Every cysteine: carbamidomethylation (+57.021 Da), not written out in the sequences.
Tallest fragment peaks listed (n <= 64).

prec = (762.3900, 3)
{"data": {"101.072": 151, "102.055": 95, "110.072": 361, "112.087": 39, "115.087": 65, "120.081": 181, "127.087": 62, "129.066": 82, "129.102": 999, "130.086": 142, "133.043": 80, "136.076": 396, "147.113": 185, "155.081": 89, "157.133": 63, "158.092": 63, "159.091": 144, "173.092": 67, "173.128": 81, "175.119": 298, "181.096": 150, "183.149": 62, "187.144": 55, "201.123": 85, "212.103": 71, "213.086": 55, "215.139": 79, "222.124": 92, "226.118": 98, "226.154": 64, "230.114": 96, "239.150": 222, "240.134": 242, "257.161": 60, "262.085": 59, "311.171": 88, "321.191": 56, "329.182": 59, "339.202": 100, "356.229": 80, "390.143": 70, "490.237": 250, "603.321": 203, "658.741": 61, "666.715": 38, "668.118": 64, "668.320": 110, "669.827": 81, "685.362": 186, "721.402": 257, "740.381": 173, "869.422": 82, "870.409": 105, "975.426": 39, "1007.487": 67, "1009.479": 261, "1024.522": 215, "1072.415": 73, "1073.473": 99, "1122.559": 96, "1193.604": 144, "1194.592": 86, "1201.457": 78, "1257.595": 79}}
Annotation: 110.072 is H immonium, 175.119 is y1, 1009.479 is y9-CH4SO, 490.237 is y4, 240.134 is b2-NH3, 239.150 is b2-H2O, 603.321 is y5, 120.081 is b2-H2O++, 740.381 is y6, 101.072 is a1, 1193.604 is y11-CH4SO, 339.202 is b3-NH3, 1073.473 is y9, 1122.559 is y10-CH4SO, 102.055 is E immonium, 311.171 is int(TQV-H2O), 869.422 is y7, 669.827 is y12-H2O++, 133.043 is C(cam) immonium, 356.229 is b3, 1257.595 is y11, 390.143 is int(CTQ), 158.092 is y1-NH3, 257.161 is b2, 329.182 is int(TQV), 112.087 is R-NH3 immonium
Suggested sequence: QKVALCTQVALGM[Oxidation]EHLSNNR
Confidence in the match: 0.90
PTMs: oxidation on M13
Monoisotopic mass: 2284.1416 Da
Error: +2.9 ppm
Intensity explained: 43%
Cleavages seen: 9 of 19
Protein match: Inactive tyrosine-protein kinase 7 (PTK7, Q13308)
Location: 906-925
Precursor neutral mass: 2284.148 Da
Order not fixed by the main ion series: Q1-K2, A4-V9, A10-L11, G12-M13, S17-N19

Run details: The sample was obtained from Homo sapiens. Sample details: material: primary fibroblasts; treatment: untreated control; extract: cytoplasmic fraction; method: LC-MS/MS data-dependent, Q Exactive, label-free. Digestion of the proteins employed trypsin. The technique used to fragment the peptides was HCD.